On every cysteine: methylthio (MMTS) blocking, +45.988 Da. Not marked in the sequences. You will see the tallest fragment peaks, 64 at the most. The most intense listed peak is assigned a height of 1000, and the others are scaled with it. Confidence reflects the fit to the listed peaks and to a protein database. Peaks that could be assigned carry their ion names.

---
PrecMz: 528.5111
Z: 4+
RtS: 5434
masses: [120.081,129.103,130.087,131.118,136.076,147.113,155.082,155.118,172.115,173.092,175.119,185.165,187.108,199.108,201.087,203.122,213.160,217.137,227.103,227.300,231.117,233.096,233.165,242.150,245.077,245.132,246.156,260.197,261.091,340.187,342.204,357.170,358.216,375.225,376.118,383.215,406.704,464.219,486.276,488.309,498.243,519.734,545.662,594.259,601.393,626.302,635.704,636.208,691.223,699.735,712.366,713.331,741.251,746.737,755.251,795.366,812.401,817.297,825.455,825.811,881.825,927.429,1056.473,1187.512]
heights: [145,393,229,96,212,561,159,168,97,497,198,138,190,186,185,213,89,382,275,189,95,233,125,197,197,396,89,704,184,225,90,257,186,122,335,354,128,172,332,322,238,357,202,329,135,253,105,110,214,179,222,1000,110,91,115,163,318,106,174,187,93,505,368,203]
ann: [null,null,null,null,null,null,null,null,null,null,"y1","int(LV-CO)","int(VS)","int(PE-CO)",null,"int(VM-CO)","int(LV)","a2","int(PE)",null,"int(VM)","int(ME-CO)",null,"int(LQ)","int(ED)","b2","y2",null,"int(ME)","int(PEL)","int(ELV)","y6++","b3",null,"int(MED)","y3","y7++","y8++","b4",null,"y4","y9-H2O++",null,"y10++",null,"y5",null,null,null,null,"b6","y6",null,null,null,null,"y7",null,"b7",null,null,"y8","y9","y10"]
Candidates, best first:
1. MLLQPELVMEDVSQDHAR - 99%
Modified residues: none
Theoretical neutral mass: 2110.0187 Da
Precursor error: -1.6 ppm
Neutral mass: 2110.015 Da
Order taken from the database: M1-L2, P5-E6

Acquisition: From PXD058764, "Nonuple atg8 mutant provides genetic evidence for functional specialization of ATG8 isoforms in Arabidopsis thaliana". Species: Arabidopsis thaliana. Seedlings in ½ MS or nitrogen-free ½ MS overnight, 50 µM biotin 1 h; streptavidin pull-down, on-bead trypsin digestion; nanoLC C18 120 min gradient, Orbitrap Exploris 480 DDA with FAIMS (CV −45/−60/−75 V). Sample details: strain: Col-0; material: seedlings, 7-day-old; extract: streptavidin pull-down of biotinylated proteins, on-bead trypsin digest. Enzyme: trypsin. Acquisition: HCD on Orbitrap Exploris 480.